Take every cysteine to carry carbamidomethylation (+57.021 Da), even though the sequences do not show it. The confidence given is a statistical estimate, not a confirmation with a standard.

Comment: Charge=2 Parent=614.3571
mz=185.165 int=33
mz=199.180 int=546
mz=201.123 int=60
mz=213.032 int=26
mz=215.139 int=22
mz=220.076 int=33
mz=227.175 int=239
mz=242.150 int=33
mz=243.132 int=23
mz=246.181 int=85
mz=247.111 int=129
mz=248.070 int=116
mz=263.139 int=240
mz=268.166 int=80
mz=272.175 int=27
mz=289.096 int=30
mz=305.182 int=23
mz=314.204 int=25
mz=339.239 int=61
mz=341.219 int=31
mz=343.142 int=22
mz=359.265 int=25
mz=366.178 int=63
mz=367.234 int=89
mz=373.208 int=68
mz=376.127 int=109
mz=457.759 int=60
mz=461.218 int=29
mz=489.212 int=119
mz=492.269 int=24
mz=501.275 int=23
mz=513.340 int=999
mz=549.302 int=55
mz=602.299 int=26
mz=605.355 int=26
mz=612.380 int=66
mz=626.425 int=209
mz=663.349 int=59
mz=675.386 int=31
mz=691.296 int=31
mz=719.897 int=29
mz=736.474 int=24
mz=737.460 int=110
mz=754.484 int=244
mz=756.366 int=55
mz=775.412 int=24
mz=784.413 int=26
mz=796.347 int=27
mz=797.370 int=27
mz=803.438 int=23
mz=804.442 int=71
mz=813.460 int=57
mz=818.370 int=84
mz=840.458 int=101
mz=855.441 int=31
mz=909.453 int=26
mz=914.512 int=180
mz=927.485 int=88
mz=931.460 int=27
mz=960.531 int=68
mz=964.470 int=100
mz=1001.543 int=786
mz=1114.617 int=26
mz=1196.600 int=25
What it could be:
  LLSCQIPGLVK | 99%
Elemental formula: C55H98N14O15S
Matched intensity: 70%
Organism: Homo sapiens
Neutral mass: 1226.700 Da
Residues whose order the peaks leave open: P7-G8, V10-K11
Assignments: 246.181 y2, 359.265 y3, 513.340 y5, 626.425 y6, 754.484 y7, 914.512 y8, 457.759 y8(2+), 1001.543 y9, 501.275 y9(2+), 1114.617 y10, 227.175 b2, 314.204 b3, 602.299 b5, 737.460 y7-NH3, 492.269 y9-H2O(2+), 549.302 y10-NH3(2+), 199.180 a2, 605.355 prec-H2O(2+), 201.123 int LS, 220.076 int SC-CO, 242.150 int QI, 248.070 int SC, 268.166 int IPG, 289.096 int CQ, 367.234 int PGLV, 376.127 int SCQ, 489.212 int LSCQ

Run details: The biological source of the sample is Homo sapiens. Recorded for this sample: run type: fraction series; material: cell lysate tryptic digest; method: 2D SCX-RP UHPLC-MS/MS, long gradients; fraction: SCX 50 mM salt step. For these spectra the fragmentation method was HCD.